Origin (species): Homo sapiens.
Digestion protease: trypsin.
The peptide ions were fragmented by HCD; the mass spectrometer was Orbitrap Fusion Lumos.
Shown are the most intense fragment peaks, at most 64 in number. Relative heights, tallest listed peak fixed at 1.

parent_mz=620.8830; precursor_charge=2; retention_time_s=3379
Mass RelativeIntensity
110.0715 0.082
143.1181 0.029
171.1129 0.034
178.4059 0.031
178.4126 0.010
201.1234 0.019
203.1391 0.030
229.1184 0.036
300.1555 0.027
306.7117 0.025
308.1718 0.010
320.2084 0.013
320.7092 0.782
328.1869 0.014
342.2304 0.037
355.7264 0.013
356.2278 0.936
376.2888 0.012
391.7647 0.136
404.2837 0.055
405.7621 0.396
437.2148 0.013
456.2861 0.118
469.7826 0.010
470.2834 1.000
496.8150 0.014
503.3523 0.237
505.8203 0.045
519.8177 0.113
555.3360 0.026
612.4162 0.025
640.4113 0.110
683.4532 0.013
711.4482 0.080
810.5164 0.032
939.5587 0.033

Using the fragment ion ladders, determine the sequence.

The neutral mass calculated from the precursor m/z 620.8830 and charge 2+ is 1239.751 Da.

The b ladder begins at 1.007 (a proton) and is read from the N-terminus:
b1 404.2837: +403.2764 = V with the terminal +304.21
b2 503.3523: +99.0686 = V
b3 640.4113: +137.0590 = H
b4 711.4482: +71.0369 = A
b5 810.5164: +99.0682 = V
b6 939.5587: +129.0423 = E
Remaining mass between the last b ion and MH+ - H2O: 283.19 = a stretch that the mass alone does not identify

From these steps alone: (tmtpro)-VVHAVE(283.19 Da).

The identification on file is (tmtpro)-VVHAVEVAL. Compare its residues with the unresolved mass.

- VAL: calculated 283.190, observed 283.19
Its calculated mass is 1239.751 Da, and the precursor gives 1239.751.

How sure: confident, 99%
Interpreted peaks: 110.0715 is Imm-H | 143.1181 is int. AV-CO | 171.1129 is int. AV | 201.1234 is int. VE-CO | 203.1391 is y2 | 229.1184 is int. VE | 300.1555 is int. AVE | 308.1718 is int. VHA | 328.1869 is int. VEV | 356.2278 is b4++ | 376.2888 is a1 | 404.2837 is b1 | 405.7621 is b5++ | 437.2148 is int. HAVE | 470.2834 is b6++ | 503.3523 is b2 | 519.8177 is b7++ | 555.3360 is b8++ | 612.4162 is a3 | 640.4113 is b3 | 683.4532 is a4 | 711.4482 is b4 | 810.5164 is b5 | 939.5587 is b6